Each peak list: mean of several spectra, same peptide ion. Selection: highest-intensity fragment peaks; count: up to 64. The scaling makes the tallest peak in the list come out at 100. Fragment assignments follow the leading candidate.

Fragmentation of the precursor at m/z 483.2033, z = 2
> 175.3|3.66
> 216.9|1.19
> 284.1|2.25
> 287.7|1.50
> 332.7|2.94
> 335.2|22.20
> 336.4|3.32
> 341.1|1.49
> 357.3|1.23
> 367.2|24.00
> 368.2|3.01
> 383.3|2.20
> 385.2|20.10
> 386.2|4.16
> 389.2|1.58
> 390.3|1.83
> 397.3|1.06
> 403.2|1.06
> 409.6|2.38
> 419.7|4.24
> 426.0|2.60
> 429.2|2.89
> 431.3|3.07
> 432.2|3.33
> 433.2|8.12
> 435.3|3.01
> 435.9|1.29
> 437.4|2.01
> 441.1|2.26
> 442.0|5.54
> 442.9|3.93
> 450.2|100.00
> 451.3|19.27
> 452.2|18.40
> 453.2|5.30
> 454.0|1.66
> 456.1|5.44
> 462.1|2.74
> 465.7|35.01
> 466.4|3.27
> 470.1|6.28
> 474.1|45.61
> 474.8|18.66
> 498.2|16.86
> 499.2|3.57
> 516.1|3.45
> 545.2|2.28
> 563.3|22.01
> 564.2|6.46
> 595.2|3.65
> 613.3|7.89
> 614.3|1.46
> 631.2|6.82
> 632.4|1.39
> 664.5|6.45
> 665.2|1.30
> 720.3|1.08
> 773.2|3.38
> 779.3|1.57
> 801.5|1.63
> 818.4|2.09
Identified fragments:
175.3,y1 +R
335.2,y2 +C[+57.0215]
450.2,y3 +D
563.3,y4 +L
631.2,b6
432.2,y3-H2O
433.2,y3-NH3
545.2,y4-H2O
818.4,y7-H2O
284.1,b3-H2O
385.2,b4-H2O
498.2,b5-H2O
613.3,b6-H2O
773.2,b7-H2O
474.1,parent-H2O 2+
386.2,b4-H2O isotope
451.3,y3 isotope
499.2,b5-H2O isotope
564.2,y4 isotope
614.3,b6-H2O isotope
Sequence: EGDTLDC[+57.0215]R
Probability: 0.99
Not ruled out: none in contention
Chemical formula: C36H60N12O17S | Protein's organism: Escherichia coli | Residues whose order the peaks leave open: E1-T4

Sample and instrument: This one is from Escherichia coli. Fragmentation type: CID. MS2 resolution: low (0.5 m/z tolerance).